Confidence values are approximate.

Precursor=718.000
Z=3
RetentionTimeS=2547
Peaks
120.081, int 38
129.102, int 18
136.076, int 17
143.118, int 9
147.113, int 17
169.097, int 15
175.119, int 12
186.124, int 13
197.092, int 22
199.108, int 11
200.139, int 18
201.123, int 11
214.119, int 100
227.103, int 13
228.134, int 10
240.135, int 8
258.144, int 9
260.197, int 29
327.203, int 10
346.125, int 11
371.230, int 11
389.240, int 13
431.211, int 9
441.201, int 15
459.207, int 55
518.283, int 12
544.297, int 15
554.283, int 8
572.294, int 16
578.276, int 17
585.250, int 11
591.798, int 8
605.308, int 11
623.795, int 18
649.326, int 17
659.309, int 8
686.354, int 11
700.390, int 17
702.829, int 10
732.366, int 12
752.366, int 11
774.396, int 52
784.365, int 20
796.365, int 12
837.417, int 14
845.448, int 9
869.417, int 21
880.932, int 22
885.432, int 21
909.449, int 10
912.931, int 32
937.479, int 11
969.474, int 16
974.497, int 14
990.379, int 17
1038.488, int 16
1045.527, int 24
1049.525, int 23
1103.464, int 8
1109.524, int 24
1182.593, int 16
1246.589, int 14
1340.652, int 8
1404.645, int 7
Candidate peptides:
1) PETQESM(+15.99)GNIFQPVHYMK	90%
Mods: oxidation on M7 | Elemental formula: C94H142N24O30S2 | Backbone bonds with an ion: 8 of 17 | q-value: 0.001 | Cleavage: one end was not made by the enzyme
Annotation: y_1 (147.113), y_4 (578.276), y_6 (774.396), y_8 (1049.525), y_13²⁺ (784.365), y_15²⁺ (912.931), b_2 (227.103), b_5 (585.250), b_9 (990.379), b_10 (1103.464), y_1-H2O (129.102), y_7-NH3 (885.432), a_2 (199.108), imm(F) (120.081), imm(Y) (136.076)

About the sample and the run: Sample conditions: organism: Metallosphaera javensis; material: whole cells; treatment: none (host monoculture). Proteolytic enzyme: trypsin. Spectra from Orbitrap Exploris 480, fragmentation method HCD.